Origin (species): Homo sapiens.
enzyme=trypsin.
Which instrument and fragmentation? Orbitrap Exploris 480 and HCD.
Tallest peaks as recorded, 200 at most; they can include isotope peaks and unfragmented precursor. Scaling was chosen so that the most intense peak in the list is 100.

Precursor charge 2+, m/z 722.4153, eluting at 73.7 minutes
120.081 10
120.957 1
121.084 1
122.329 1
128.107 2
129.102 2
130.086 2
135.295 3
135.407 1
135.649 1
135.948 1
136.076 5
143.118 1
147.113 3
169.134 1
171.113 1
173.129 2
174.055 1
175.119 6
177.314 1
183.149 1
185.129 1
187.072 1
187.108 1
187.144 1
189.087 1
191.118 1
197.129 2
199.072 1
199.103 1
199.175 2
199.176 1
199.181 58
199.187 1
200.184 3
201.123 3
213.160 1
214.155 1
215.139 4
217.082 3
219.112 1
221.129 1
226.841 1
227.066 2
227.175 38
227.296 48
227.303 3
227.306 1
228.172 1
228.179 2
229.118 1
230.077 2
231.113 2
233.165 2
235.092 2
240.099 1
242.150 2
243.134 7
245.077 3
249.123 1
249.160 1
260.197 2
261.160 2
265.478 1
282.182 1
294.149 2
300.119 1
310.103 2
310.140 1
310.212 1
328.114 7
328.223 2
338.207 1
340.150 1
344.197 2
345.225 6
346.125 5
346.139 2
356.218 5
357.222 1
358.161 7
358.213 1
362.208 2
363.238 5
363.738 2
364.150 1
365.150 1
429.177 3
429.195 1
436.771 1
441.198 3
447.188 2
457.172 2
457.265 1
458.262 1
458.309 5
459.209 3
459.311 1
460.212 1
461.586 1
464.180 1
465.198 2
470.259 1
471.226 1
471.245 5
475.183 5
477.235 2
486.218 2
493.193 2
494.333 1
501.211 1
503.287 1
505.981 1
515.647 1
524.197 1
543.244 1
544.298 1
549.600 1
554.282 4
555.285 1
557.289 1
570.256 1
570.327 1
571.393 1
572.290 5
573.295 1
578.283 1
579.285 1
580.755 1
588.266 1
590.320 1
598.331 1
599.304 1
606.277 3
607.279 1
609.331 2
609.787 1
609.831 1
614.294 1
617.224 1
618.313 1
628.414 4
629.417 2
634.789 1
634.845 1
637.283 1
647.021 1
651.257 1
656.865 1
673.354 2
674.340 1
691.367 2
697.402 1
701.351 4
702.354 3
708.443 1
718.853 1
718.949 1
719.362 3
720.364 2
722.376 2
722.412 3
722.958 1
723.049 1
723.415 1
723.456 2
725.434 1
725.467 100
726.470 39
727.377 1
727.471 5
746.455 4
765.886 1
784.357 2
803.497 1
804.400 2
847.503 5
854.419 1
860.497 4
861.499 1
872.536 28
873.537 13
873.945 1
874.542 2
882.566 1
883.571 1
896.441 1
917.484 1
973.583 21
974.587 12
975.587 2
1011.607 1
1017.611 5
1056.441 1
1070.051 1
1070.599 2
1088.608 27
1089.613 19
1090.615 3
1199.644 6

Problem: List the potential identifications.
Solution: LLEDTFPGLLGLR
Posterior probability: 0.99
Also possible: none in contention

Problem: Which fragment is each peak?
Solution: F immonium 120.081, F immonium isotope 121.084, GL-CO internal 143.118, GL internal 171.113, y1 175.119, DT-CO internal 189.087, DT-H2O internal 199.072, a2 199.181, a2 isotope 200.184, LE-CO internal 215.139, DT internal 217.082, TF-CO internal 221.129, ED-H2O internal 227.066, b2 227.175, TF-H2O internal 231.113, LE internal 243.134, ED internal 245.077, TF internal 249.123, EDT-H2O internal 328.114, a3 328.223, b3-H2O 338.207, LED-H2O internal 340.150, y3 345.225, EDT internal 346.125, DTF-H2O internal 346.139, b3 356.218, b3 isotope 357.222, LED internal 358.161, y7++ 363.238, y7++ isotope 363.738, DTF internal 364.150, y8++ 436.771, y4 458.309, LEDT internal 459.209, y4 isotope 459.311, LEDT internal isotope 460.212, b4 471.245, EDTF internal 493.193, a5 544.298, b5-H2O 554.282, b5-H2O isotope 555.285, y5 571.393, b5 572.290, b5 isotope 573.295, y11++ 609.331, y11++ isotope 609.831, y6 628.414, y6 isotope 629.417, y12-H2O++ 656.865, a6 691.367, b6-H2O 701.351, b6-H2O isotope 702.354, y7-NH3 708.443, b6 719.362, b6 isotope 720.364, precursor++ 722.412, y7 725.467, y7 isotope 726.470, y7 2nd isotope 727.471, y8 872.536, y8 isotope 873.537, y8 2nd isotope 874.542, y9 973.583, y9 isotope 974.587, y9 2nd isotope 975.587, y10-H2O 1070.599, y10 1088.608, y10 isotope 1089.613, y10 2nd isotope 1090.615, y11-H2O 1199.644